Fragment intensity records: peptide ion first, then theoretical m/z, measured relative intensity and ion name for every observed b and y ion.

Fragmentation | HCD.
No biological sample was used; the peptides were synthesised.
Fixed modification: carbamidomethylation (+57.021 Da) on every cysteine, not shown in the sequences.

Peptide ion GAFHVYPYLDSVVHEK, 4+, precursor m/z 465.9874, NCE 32
129.066  11 = b2; 147.113  13 = y1;
207.111  4 = y3(2+); 256.645  5 = y4(2+);
276.155  19 = y2; 306.179  5 = y5(2+);
338.166  7 = b6(2+); 349.695  15 = y6(2+);
386.692  31 = b7(2+); 396.208  15 = y10(3+);
407.209  19 = y7(2+); 413.214  76 = y3;
463.751  19 = y8(2+); 468.224  3 = b8(2+);
512.283  100 = y4; 529.265  3 = b14(3+);
545.282  8 = y9(2+); 593.809  22 = y10(2+);
611.351  23 = y5; 675.325  76 = b6;
698.383  58 = y6; 772.378  8 = b7;
813.410  97 = y7; 926.494  41 = y8;
935.441  14 = b8; 1089.557  15 = y9

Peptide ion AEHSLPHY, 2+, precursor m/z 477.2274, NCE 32
182.081  12 = y1; 201.087  11 = b2;
318.161  3 = b6(2+); 319.140  47 = y2;
338.146  25 = b3; 377.188  97 = y6(2+);
386.690  16 = b7(2+); 416.193  100 = y3;
425.178  13 = b4; 441.709  7 = y7(2+);
529.277  9 = y4; 538.262  21 = b5;
616.309  39 = y5; 635.315  13 = b6;
753.368  18 = y6; 772.374  4 = b7

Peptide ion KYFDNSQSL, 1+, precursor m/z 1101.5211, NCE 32
292.166  17 = b2; 347.193  9 = y3;
439.234  42 = b3; 554.261  100 = b4;
668.304  25 = b5; 755.336  45 = b6;
810.363  11 = y7; 883.394  51 = b7;
970.427  27 = b8; 973.426  11 = y8

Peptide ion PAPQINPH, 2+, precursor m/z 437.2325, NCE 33
156.077  96 = y1; 169.097  43 = b2;
253.130  70 = y2; 353.188  100 = y6(2+);
367.172  16 = y3; 388.706  4 = y7(2+);
480.257  30 = y4; 608.315  23 = y5;
705.368  49 = y6; 776.405  7 = y7

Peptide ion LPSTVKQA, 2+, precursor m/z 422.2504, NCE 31
211.144  14 = b2; 218.114  12 = y2;
346.208  37 = y3; 365.708  100 = y7(2+);
445.277  8 = y4; 498.292  2 = b5;
546.325  15 = y5; 633.357  52 = y6;
730.409  23 = y7